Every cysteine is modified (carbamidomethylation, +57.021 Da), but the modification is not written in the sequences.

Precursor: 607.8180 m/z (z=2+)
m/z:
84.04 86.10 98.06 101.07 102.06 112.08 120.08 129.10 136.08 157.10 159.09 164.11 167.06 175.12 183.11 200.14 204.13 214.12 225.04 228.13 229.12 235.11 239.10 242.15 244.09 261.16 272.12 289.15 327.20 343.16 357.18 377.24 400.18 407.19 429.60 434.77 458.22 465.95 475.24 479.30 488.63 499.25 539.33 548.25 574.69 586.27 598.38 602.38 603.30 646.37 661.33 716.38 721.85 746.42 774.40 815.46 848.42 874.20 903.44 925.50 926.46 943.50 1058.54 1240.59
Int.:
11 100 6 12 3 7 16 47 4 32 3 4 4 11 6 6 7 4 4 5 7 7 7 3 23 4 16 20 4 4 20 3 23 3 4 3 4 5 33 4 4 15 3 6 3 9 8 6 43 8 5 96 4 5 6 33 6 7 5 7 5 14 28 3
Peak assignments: y1+ +R = 175.12, y3+ +WN = 475.24, y4+ +Q = 603.30, y5+ +L = 716.38, y6+ +V = 815.46, y7+ +Q = 943.50, y8+ +D = 1058.54, b1+ +[Carbamyl]-L = 157.10, b2+ +D = 272.12, b3+ +Q = 400.18, b4+ +V = 499.25, b7+ +LQW = 926.46, y3-NH3+ = 458.22, y4-NH3+ = 586.27, a1+ = 129.10, int(QV-CO) = 200.14, int(QV) = 228.13, int(LQ) = 242.15, int(DQ) = 244.09, int(DQV) = 343.16, imm Q-NH3 = 84.04, imm L/I = 86.10, imm Q = 101.07, imm W = 159.09
Rank 1: [Carbamyl]-LDQVLQWNR
Reliability: 90%
Monoisotopic mass: 1213.6204 Da
Matched intensity: 70%
Backbone bonds with an ion: 8 of 8
Observed mass: 1213.621 Da

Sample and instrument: The sample originates from Rattus norvegicus. Proteolysis was carried out with trypsin. What were the spectra measured on? Q Exactive.